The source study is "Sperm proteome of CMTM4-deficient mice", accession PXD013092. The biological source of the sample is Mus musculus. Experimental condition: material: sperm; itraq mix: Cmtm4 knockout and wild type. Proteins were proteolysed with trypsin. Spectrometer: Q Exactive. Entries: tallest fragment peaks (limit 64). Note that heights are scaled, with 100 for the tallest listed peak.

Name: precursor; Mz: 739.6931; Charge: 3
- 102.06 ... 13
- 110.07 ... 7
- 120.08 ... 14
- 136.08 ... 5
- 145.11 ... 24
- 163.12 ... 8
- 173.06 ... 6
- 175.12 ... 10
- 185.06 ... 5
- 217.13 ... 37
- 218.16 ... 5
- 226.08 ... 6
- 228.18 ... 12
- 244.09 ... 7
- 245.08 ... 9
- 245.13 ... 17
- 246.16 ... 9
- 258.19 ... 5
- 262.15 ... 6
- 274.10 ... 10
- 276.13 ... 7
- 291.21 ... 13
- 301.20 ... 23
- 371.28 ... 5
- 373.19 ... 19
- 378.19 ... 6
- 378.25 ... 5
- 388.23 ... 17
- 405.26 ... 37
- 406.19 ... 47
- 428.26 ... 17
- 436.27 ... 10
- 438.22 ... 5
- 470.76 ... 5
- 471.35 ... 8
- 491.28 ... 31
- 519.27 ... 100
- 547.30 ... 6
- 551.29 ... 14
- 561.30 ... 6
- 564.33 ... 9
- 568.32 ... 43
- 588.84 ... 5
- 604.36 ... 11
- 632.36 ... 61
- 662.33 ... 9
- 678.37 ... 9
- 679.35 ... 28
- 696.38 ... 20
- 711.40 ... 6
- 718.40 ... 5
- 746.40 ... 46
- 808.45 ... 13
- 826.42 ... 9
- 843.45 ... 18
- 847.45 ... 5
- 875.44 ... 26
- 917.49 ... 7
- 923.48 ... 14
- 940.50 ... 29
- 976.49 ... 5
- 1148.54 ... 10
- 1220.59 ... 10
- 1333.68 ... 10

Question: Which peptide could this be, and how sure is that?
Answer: (+144.10)-TC(+57.02)LLNETGDEPFQYK(+144.10)N - 0.99

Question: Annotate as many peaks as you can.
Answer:
405.26 → y2
568.32 → y3
696.38 → y4
843.45 → y5
940.50 → y6
470.76 → y6^2
246.16 → b1
406.19 → b2
519.27 → b3
632.36 → b4
746.40 → b5
875.44 → b6
976.49 → b7
1148.54 → b9
388.23 → y2-NH3
551.29 → y3-NH3
678.37 → y4-H2O
679.35 → y4-NH3
826.42 → y5-NH3
923.48 → y6-NH3
218.16 → a1
378.19 → a2
491.28 → a3
604.36 → a4
718.40 → a5
847.45 → a6
173.06 → GD internal
217.13 → PF-CO internal
226.08 → NE-H2O internal
244.09 → NE internal
245.08 → DE internal
245.13 → PF internal
274.10 → TGD internal
276.13 → FQ internal
373.19 → PFQ internal
436.27 → YK(+144.10) internal
564.33 → QYK(+144.10) internal
711.40 → FQYK(+144.10) internal
808.45 → PFQYK(+144.10) internal
102.06 → Imm-E
120.08 → Imm-F
136.08 → Imm-Y
145.11 → cleaved tag

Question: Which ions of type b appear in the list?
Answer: b1, b2, b3, b4, b5, b6, b7 and b9.